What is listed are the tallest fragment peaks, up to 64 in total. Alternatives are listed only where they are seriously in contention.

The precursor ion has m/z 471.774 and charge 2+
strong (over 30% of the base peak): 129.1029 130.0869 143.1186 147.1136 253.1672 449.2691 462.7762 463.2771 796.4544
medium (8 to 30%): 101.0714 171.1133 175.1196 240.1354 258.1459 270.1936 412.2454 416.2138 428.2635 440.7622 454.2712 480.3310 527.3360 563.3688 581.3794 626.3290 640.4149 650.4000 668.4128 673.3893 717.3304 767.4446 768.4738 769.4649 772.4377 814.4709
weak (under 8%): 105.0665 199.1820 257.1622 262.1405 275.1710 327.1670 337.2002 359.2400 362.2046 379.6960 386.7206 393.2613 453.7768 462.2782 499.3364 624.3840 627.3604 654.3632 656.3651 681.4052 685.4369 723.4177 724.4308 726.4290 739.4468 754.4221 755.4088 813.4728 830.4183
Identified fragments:
* 147.1136 = y1 +K
* 262.1405 = y2 +D
* 416.2138 = y4 +PG
* 258.1459 = y5++ +V
* 772.4377 = y7 +TR
* 386.7206 = y7++
* 171.1133 = b2 +GI
* 428.2635 = b4 +TR
* 527.3360 = b5 +V
* 624.3840 = b6 +P
* 681.4052 = b7 +G
* 129.1029 = y1-H2O
* 130.0869 = y1-NH3
* 654.3632 = y6-NH3
* 754.4221 = y7-H2O
* 755.4088 = y7-NH3
* 143.1186 = a2
* 499.3364 = a5
Top hit: GITRVPGDK
ID confidence: 0.99
Modifications: none; Chemical formula: C40H71N13O13; Explained intensity: 31%; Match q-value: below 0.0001; Measured neutral mass: 941.533 Da

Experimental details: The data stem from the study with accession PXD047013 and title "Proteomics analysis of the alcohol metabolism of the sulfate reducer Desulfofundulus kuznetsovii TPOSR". Origin (species): Desulfofundulus sp. TPOSR. Conditions of this sample: strain: TPOSR (DSM 110707); genome: GCF_011393055.1; material: cells; treatment: lactate (20 mM) as electron donor; time: mid-exponential phase. The digesting enzyme was trypsin. Acquisition details: instrument Orbitrap Exploris 480, fragmentation HCD.